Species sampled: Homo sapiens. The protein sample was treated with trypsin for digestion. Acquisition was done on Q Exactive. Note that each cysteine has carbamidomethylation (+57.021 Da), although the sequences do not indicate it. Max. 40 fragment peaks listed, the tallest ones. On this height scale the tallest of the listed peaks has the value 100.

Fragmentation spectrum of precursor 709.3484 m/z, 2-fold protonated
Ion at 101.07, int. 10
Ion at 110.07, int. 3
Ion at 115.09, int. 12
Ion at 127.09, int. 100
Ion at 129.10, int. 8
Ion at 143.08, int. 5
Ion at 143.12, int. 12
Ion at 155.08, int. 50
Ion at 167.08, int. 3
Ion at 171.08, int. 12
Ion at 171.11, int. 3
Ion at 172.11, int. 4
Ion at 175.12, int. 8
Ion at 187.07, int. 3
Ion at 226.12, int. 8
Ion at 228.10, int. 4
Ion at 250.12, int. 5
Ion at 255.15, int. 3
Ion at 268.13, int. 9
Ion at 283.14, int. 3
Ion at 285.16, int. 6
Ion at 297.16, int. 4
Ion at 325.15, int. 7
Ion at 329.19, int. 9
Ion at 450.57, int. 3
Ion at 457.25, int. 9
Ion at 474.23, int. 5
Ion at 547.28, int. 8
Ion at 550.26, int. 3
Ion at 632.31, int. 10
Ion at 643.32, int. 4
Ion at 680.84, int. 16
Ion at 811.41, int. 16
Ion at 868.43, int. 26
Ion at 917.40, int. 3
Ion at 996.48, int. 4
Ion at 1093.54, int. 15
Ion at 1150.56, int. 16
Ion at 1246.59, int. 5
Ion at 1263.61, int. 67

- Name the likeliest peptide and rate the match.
  GPP(ox)GPQGPAGEQGPR - high, 90%

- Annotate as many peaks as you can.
  imm Q = 101.07, a2 = 127.09, internal P(ox)G-CO = 143.08, b2 = 155.08, internal P(ox)G = 171.08, y1 = 175.12, internal GE = 187.07, internal PQ = 226.12, b3-H2O = 250.12, y2-NH3 = 255.15, b3 = 268.13, internal GPQ = 283.14, a4 = 297.16, b4 = 325.15, y3 = 329.19, y4 = 457.25, y11²⁺ = 547.28, b6 = 550.26, y13²⁺ = 632.31, y6 = 643.32, y14²⁺ = 680.84, y8 = 811.41, y9 = 868.43, y10 = 996.48, y11 = 1093.54, y12 = 1150.56, y13-NH3 = 1246.59, y13 = 1263.61

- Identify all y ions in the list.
  y1, y3, y4, y6, y8, y9, y10, y11, y12, y13 and y14.

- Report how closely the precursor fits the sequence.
  m/z calculated: 709.3446. Resulting error: +5.4 ppm.

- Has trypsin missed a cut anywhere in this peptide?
  Missed cleavages: none.

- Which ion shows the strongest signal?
  The identity of the m/z 127.09 peak is a2: the first 2 residues (GP), charge 1+, minus CO.